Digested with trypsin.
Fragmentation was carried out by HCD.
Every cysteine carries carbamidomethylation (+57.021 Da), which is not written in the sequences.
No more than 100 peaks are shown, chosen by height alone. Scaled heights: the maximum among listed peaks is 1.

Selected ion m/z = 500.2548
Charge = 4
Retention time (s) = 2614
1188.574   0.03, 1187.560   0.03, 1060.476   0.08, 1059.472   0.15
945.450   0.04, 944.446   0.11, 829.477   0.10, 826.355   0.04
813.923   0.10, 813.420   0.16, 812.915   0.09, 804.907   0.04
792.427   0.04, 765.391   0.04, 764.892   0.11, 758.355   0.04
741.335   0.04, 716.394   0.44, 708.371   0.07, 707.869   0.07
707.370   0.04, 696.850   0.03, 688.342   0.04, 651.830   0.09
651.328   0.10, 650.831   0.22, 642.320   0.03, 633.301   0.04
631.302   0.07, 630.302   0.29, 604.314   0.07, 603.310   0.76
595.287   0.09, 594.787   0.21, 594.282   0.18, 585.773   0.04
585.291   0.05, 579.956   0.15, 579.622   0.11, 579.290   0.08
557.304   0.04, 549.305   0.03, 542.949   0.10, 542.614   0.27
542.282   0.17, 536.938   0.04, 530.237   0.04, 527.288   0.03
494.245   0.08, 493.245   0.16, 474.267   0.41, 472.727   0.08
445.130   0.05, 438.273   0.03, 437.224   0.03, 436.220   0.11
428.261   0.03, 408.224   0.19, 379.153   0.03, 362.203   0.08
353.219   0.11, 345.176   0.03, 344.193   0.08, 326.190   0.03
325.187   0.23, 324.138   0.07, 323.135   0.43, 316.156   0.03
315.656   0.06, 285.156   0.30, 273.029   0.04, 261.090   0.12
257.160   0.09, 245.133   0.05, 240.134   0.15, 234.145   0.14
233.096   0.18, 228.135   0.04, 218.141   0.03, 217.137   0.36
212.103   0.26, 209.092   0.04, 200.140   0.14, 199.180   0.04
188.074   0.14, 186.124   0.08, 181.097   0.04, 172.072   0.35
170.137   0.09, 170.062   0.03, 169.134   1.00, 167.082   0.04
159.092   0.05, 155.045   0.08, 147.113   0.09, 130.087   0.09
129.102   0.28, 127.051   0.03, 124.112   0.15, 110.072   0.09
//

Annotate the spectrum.
147.113: y1
234.145: y2
362.203: y3
493.245: y4
630.302: y5
315.656: y5^2
758.355: y6
944.446: y7
472.727: y7^2
1059.472: y8
530.237: y8^2
1187.560: y9
594.282: y9^2
650.831: y10^2
707.370: y11^2
812.915: y13^2
542.282: y13^3
585.291: y14^3
245.133: b2
129.102: y1-H2O
130.087: y1-NH3
344.193: y3-H2O
345.176: y3-NH3
741.335: y6-NH3
585.773: y9-NH3^2
642.320: y10-NH3^2
217.137: a2
325.187: PNL internal
438.273: PNLI internal
110.072: immonium H
159.092: immonium W
218.141: a2 M+1
316.156: y5^2 M+1
326.190: PNL internal M+1
494.245: y4 M+1
542.614: y13^3 M+1
542.949: y13^3 M+2
594.787: y9^2 M+1
595.287: y9^2 M+2
631.302: y5 M+1
651.328: y10^2 M+1
651.830: y10^2 M+2
813.420: y13^2 M+1
813.923: y13^2 M+2
945.450: y7 M+1
1060.476: y8 M+1
1188.574: y9 M+1

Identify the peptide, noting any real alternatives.
LMEPNLIKDWQHMQSK
Posterior probability: 99%

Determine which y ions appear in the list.
y1, y2, y3, y4, y5, y6, y7, y8, y9, y10, y11, y13 and y14.

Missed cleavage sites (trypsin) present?
The sequence shows 1: after K8.

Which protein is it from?
EF-hand calcium-binding domain-containing protein 7 (EFCAB7, A8K855), residues 261 to 276.

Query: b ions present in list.
b2.